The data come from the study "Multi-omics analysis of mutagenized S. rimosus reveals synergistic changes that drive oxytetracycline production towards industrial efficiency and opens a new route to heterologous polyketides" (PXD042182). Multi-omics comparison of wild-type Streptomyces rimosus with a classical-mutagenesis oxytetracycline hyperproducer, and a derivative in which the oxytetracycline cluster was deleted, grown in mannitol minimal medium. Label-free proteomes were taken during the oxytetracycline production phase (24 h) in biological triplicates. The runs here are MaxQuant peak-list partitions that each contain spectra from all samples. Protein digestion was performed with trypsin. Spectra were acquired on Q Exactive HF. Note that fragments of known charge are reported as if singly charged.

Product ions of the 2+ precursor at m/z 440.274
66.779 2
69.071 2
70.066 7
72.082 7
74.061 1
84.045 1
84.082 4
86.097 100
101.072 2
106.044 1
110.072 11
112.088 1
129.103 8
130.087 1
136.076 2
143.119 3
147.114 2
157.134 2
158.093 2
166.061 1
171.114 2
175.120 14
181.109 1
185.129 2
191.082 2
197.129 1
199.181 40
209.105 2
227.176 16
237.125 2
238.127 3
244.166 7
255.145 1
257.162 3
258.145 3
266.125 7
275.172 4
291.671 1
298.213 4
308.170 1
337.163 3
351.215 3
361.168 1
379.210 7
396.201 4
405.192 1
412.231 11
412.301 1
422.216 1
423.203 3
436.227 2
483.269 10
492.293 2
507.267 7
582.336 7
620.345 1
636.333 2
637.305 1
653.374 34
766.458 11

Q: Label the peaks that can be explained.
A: immonium V at 72.08, immonium Q-NH3 at 84.05, immonium K-NH3 at 84.08, immonium L/I at 86.10, immonium Q at 101.07, immonium H at 110.07, y1-H2O at 129.10, y1-NH3 at 130.09, internal-AV-CO at 143.12, y1 at 147.11, internal-LA-CO at 157.13, internal-AV at 171.11, internal-AH-CO at 181.11, internal-LA at 185.13, a2 at 199.18, internal-AH at 209.11, b2 at 227.18, y2-H2O at 257.16, y2-NH3 at 258.15, internal-HQ at 266.13, y2 at 275.17, y5(2+) at 291.67, b3 at 298.21, internal-VAH at 308.17, internal-AHQ at 337.16, internal-AVAH at 379.21, y3 at 412.23, y4 at 483.27, y5 at 582.34, y6 at 653.37, y7 at 766.46

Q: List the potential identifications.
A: ILAVAHQK
ID confidence: very high, 99%